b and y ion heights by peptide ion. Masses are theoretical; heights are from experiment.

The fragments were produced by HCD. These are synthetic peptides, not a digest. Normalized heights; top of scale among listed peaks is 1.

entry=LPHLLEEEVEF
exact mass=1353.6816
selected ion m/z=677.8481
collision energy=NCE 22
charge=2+
        mz          I        Ion
   166.086       0.53         y1
   295.129       0.37         y2
   348.203       0.02         b3
   394.197       0.07         y3
   461.287       0.03         b4
   481.253       0.19       b8++
   523.240       0.02         y4
   530.787       0.41       b9++
   574.371       0.07         b5
   595.309       0.98      b10++
   652.282       0.02         y5
   703.414       0.08         b6
   781.325       0.02         y6
   832.456       0.08         b7
   961.499       0.48         b8
  1060.567       1.00         b9
  1189.610       0.52        b10

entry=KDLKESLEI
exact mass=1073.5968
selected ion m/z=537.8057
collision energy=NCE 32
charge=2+
        mz          I        Ion
   132.102       1.00         y1
   244.129       0.29         b2
   261.145       0.25         y2
   351.195       0.05       b6++
   357.213       0.45         b3
   407.737       0.15       b7++
   461.261       0.02         y4
   472.258       0.49       b8++
   485.308       0.29         b4
   590.303       0.02         y5
   614.351       0.18         b5
   701.383       0.31         b6
   718.398       0.22         y6
   814.467       0.71         b7
   831.482       0.24         y7
   943.509       0.89         b8
   946.509       0.44         y8

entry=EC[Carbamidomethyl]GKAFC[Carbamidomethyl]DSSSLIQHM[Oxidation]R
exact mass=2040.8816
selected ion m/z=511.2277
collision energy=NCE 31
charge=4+
        mz          I        Ion
   175.119       0.25         y1
   230.110       0.06       y3++
   290.081       0.05         b2
   294.140       0.05       y4++
   322.154       0.20         y2
   350.682       0.20       y5++
   407.224       0.18       y6++
   450.536       0.03     y11+++
   450.740       0.36       y7++
   459.213       0.56         y3
   494.256       0.57       y8++
   537.772       0.45       y9++
   565.936       0.05     y14+++
   584.943       0.38     y15+++
   587.272       0.94         y4
   595.285       0.58      y10++
   638.287       0.07     y16+++
   675.300       1.00      y11++
   700.356       0.46         y5
   748.835       0.14      y12++
   784.353       0.20      y13++
   813.440       0.13         y6
   900.472       0.09         y7
   987.504       0.08         y8
  1074.536       0.03         y9

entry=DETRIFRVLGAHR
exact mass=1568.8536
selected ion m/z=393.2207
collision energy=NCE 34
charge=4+
        mz          I        Ion
   156.593       0.16       y2++
   175.119       0.63         y1
   192.111       0.05       y3++
   220.622       0.03       y4++
   245.077       0.05         b2
   277.164       0.03       y5++
   312.178       0.21         y2
   319.191       0.03      y8+++
   326.698       0.01       y6++
   356.886       0.01      y9+++
   383.215       0.07         y3
   404.749       0.08       y7++
   408.919       0.08     y10+++
   440.236       0.26         y4
   442.602       1.00     y11+++
   459.743       0.07       b7++
   478.283       0.15       y8++
   485.616       0.42     y12+++
   502.226       0.02         b4
   509.277       0.03       b8++
   534.825       0.13       y9++
   553.320       0.08         y5
   594.330       0.09      b10++
   652.389       0.04         y6

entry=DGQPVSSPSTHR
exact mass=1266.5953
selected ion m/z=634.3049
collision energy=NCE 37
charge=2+
        mz          I        Ion
   173.056       0.21         b2
   175.119       0.15         y1
   301.114       0.15         b3
   312.178       0.04         y2
   342.675       0.01       y6++
   386.191       0.02       y7++
   398.167       0.05         b4
   413.226       0.02         y3
   484.251       0.16       y9++
   497.235       0.01         b5
   500.258       0.03         y4
   597.310       0.41         y5
   684.342       0.25         y6
   771.374       0.99         y7
   870.443       0.23         y8
   967.496       1.00         y9

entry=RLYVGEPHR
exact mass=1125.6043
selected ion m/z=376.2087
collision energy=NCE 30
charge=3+
        mz          I        Ion
   156.593       0.03       y2++
   175.119       0.46         y1
   205.119       0.44       y3++
   270.192       0.19         b2
   312.178       0.30         y2
   409.231       1.00         y3
   433.256       0.80         b3
   485.759       0.01       y8++
   532.324       0.17         b4
   538.273       0.05         y4
   589.346       0.58         b5
   595.295       0.33         y5
   694.363       0.03         y6
   718.388       0.15         b6

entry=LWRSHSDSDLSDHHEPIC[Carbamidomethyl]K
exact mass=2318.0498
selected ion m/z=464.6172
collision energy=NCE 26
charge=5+
        mz          I        Ion
   147.113       0.04         y1
   259.144       0.08       y4++
   300.171       0.02         b2
   307.143       0.16         y2
   307.485       0.02      y7+++
   340.685       0.04       b5++
   362.165       0.01      b9+++
   374.838       0.05      y9+++
   384.201       0.03       b6++
   392.195       0.05       y6++
   412.533       0.05     y10+++
   420.228       0.04         y3
   441.714       0.09       b7++
   460.724       0.17       y7++
   485.230       0.10       b8++
   517.280       0.18         y4
   518.228       0.09     y13+++
   542.744       1.00       b9++
   558.585       0.06     b14+++
   561.753       0.41       y9++
   599.286       0.08      b10++
   601.600       0.06     b15+++
   618.296       0.04      y10++
   633.951       0.04     b16+++
   646.323       0.04         y5
   675.809       0.01      y11++
   680.363       0.04         b5
   700.315       0.04      b12++
   719.325       0.02      y12++
   768.845       0.06      b13++
   783.382       0.05         y6
  1084.481       0.02         b9
  1399.624       0.01        b12